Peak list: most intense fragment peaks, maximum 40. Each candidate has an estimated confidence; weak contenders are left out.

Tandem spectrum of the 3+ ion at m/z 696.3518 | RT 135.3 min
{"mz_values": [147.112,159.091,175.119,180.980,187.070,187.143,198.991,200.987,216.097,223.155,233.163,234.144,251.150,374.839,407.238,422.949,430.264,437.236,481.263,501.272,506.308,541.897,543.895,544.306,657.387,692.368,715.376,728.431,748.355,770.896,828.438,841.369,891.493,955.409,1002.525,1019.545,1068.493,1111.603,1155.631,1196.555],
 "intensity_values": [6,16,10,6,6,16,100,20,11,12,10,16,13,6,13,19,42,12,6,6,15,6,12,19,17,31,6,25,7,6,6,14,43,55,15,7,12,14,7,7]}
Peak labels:
147.112,y1+ +K
234.144,y2+ +S
430.264,y4+ +PV
544.306,y5+ +N
657.387,y6+ +L
728.431,y7+ +A
891.493,y8+ +Y
1019.545,y9+ +Q
251.150,b2+ +HL
407.238,b4+ +GV
506.308,b5+ +V
692.368,b7+ +GE
841.369,b8+ +C(+45.99)
955.409,b9+ +N
1068.493,b10+ +I
1196.555,b11+ +Q
1002.525,y9-NH3+
501.272,y9-H2O++
223.155,a2+
187.070,GE internal
First choice: HLGVVGEC(+45.99)NIQYALNPVSK, probability 0.99
Modified residues: methylthio (MMTS) blocking on C8; Elemental formula: C91H147N25O27S2; Intensity explained: 56%; Protein: Multifunctional protein URA2 (URA2, P07259); Species: Saccharomyces cerevisiae; Measured neutral mass: 2086.034 Da; Order not shown by the fragments: H1-L2, G3-V4, G6-E7, P16-V17

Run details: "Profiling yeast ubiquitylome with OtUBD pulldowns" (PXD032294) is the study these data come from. Organism: Saccharomyces cerevisiae. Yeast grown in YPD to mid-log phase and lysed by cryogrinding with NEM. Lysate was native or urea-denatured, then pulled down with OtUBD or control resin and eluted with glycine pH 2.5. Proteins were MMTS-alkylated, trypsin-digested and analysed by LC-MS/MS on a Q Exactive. Sample details: material: whole cell lysate, affinity pulldown eluate; medium: YPD; time: mid-exponential phase. Proteins were proteolysed with trypsin. Which instrument? Q Exactive.